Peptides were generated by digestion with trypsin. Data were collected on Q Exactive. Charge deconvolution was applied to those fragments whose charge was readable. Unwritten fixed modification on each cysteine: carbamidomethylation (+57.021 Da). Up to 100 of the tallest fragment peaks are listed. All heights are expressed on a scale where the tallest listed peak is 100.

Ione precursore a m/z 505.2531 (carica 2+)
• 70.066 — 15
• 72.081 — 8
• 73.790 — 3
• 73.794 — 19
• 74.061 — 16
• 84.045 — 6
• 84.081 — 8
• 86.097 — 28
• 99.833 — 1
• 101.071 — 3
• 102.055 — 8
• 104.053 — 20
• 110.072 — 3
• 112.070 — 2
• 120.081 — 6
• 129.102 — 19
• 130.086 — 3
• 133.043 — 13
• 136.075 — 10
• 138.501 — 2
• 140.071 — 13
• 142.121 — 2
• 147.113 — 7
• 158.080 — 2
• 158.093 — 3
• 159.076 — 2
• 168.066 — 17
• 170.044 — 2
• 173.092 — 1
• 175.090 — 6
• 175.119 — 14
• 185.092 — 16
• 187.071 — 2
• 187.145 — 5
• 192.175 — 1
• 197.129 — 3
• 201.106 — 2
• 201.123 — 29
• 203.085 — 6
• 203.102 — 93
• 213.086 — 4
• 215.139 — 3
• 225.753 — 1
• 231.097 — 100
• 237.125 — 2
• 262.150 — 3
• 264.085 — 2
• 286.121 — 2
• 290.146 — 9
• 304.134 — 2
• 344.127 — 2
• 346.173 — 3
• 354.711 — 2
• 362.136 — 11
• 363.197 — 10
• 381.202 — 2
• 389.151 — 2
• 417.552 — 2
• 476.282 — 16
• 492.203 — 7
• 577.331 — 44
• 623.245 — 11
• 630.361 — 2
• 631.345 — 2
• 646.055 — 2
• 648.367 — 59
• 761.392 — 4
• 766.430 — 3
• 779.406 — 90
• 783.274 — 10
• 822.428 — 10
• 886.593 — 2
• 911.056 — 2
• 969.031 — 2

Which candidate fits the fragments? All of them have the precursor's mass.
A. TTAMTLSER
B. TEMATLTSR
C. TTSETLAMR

Best fit: B

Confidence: 0.99
Fragment matches: 74.061 [a1] | 84.045 [E-H2O immonium] | 86.097 [L/I immonium] | 102.055 [E immonium] | 104.053 [M immonium] | 158.093 [y1-NH3] | 173.092 [int. AT] | 175.090 [int. MA-CO] | 175.119 [y1] | 187.145 [int. TL-CO] | 197.129 [int. TL-H2O] | 203.085 [int. MA] | 203.102 [a2] | 213.086 [b2-H2O] | 215.139 [int. TL] | 231.097 [b2] | 262.150 [y2] | 286.121 [int. MAT-H2O] | 304.134 [int. MAT] | 344.127 [b3-H2O] | 346.173 [y3-NH3] | 362.136 [b3] | 363.197 [y3] | 381.202 [y7-H2O 2+] | 476.282 [y4] | 577.331 [y5] | 630.361 [y6-H2O] | 631.345 [y6-NH3] | 648.367 [y6] | 761.392 [y7-H2O] | 779.406 [y7]